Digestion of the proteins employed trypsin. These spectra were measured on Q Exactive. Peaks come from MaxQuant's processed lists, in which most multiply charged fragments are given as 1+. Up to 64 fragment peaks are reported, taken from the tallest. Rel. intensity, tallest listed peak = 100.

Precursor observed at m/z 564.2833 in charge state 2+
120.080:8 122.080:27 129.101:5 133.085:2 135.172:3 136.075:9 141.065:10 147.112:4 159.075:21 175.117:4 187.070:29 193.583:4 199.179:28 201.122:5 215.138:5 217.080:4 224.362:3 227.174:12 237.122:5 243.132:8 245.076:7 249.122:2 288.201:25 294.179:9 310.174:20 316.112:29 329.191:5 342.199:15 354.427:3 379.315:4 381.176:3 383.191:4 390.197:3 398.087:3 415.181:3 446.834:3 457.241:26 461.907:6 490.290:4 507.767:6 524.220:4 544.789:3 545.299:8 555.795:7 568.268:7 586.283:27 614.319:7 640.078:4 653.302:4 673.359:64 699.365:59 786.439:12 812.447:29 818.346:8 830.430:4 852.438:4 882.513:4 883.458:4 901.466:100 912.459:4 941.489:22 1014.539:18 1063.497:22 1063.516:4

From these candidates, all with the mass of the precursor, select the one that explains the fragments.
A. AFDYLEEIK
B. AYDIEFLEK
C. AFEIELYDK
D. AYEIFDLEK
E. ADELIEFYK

Option E.

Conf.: firm, 99%
Fragment assignments: y5 at 699.365 | b3 at 316.112 | b2 at 187.070 | y6 at 812.447 | y4 at 586.283 | y3 at 457.241 | y7 at 941.489 | a2 at 159.075 | y2 at 310.174 | immonium Y at 136.075 | immonium F at 120.080 | y4-H2O at 568.268 | y1-H2O at 129.101 | y1 at 147.112 | internal IEF at 390.197